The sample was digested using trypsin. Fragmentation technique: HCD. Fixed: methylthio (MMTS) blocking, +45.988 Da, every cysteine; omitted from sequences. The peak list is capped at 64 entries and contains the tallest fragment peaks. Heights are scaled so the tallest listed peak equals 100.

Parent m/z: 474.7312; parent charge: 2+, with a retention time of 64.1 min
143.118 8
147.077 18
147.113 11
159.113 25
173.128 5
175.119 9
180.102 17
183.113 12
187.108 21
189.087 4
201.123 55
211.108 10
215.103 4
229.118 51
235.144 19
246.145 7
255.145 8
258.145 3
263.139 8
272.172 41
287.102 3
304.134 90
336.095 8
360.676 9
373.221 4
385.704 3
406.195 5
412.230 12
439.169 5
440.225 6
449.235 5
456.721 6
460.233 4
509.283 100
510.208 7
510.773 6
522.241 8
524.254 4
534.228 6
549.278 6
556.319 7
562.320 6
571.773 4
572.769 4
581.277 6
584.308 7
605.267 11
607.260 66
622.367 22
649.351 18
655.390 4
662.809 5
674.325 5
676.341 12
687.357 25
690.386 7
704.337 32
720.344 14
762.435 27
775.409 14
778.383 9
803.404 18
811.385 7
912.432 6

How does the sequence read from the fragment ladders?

For the precursor at m/z 474.7312 in charge state 2+, the neutral mass is 947.448 Da.

y-ion series, C-terminus onward, starting at 19.018 (water plus a proton):
y1 175.119: +156.101 = R
y2 272.172: +97.053 = P
y3 439.169: +166.997 = S(+79.97)
y4 510.208: +71.039 = A
y5 607.260: +97.052 = P
y6 720.344: +113.084 = L/I
Intact peptide (MH+) less the final y ion: 228.11 = a gap consistent with D + L/I, or E + V, or M + P

Result: {228.11}LPAS[+79.9663]PR, incomplete where a mass is shown. L = Leu or Ile.

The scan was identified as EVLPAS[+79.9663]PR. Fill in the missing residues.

- EV: calculated 228.111, observed 228.11
Total: 947.448 Da calculated, 947.448 Da from the precursor.

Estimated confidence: confident
Labelled peaks:
| m/z | ion |
|---|---|
| 175.12 | y1 |
| 272.17 | y2 |
| 439.17 | y3 |
| 510.21 | y4 |
| 607.26 | y5 |
| 304.13 | y5 2+ |
| 720.34 | y6 |
| 360.68 | y6 2+ |
| 229.12 | b2 |
| 255.15 | y2-NH3 |
| 412.23 | y4-H3PO4 |
| 509.28 | y5-H3PO4 |
| 622.37 | y6-H3PO4 |
| 211.11 | b2-H2O |
| 201.12 | a2 |
| 336.10 | internal PAS[+79.9663] |